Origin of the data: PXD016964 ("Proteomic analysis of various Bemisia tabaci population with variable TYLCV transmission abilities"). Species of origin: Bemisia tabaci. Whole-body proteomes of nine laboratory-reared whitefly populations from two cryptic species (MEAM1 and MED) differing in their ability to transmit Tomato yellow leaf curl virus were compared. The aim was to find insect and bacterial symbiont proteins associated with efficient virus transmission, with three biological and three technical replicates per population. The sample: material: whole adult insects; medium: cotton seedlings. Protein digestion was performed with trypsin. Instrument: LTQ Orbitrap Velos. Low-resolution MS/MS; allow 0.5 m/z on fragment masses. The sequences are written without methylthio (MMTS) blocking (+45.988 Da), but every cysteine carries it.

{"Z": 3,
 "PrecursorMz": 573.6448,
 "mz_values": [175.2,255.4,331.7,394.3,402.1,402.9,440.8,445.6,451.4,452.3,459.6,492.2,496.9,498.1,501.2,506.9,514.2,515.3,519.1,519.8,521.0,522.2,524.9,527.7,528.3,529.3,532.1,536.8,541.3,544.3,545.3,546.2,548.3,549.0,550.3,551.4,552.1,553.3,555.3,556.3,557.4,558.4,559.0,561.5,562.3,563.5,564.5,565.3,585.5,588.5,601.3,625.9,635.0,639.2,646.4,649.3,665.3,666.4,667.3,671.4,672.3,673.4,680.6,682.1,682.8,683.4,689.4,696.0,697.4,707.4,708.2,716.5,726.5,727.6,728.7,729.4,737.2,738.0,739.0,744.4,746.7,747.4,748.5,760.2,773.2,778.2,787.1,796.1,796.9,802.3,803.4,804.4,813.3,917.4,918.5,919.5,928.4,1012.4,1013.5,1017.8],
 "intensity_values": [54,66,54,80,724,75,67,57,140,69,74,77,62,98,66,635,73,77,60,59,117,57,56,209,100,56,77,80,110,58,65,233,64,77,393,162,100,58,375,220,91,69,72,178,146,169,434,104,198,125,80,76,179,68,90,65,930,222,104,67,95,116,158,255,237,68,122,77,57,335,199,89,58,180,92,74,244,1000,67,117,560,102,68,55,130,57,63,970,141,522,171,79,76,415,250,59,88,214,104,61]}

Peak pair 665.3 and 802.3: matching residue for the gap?
Observed difference: 137.0. Matching residue: histidine (H). Residue mass: 137.1.

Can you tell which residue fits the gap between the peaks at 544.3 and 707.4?
The gap comes to 163.1. The residue that fits is tyrosine (Y), residue mass 163.1.

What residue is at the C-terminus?
R (arginine).

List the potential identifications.
KVQSTYPLHDVYIR
ID confidence: very high, 99%

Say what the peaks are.
y1 (175.2), y8++ (506.9), b9++ (527.7), b5 (544.3), y4 (550.3), y4 M+1 (551.4), b10++ (585.5), y9++ (588.5), b11++ (635.0), y5 (665.3), y5 M+1 (666.4), b6 (707.4), b6 M+1 (708.2), b12++ (716.5), y12++ (746.7), b13++ (773.2), y13++ (796.1), y6 (802.3), y6 M+1 (803.4), b8 (917.4), b8 M+1 (918.5), y8 (1012.4), y8 M+1 (1013.5)